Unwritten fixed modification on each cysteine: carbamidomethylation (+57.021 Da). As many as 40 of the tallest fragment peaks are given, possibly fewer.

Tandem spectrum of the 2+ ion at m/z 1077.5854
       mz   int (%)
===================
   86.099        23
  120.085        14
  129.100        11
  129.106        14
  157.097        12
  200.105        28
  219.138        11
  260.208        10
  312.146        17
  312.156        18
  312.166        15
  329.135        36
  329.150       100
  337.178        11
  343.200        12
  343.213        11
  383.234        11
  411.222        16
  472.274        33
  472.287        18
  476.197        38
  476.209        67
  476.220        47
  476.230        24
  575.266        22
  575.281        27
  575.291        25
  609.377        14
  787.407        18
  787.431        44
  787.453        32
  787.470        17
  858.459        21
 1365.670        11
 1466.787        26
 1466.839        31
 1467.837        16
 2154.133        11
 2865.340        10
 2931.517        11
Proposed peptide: [Carbamyl]-GVEFVLPVDVVVAPAFPDLK
Confidence: toss-up, 40%
Lower-ranked matches: another sequence or form - toss-up, 60%
Observed mass: 2153.156 Da
Fragment assignments: 472.274 = y4, 787.431 = y7 +PAF, 858.459 = y8 +A, 1466.839 = y14, 200.105 = b2 +[Carbamyl]-GV, 329.150 = b3 +E, 476.209 = b4 +F, 575.281 = b5 +V, 129.100 = y1-H2O, 312.156 = int(PVD), 411.222 = int(PVDV), 86.099 = imm. L/I, 1467.837 = y14 iso1

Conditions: The material is from Streptomyces globisporus. Sample conditions: material: mycelium; setting: rhizosphere isolate of wild medicinal plants; medium: ISP-4 broth; time: 3 days growth; extract: intracellular proteins, tryptic digest. Digested with trypsin. Source instrument: TripleTOF 5600.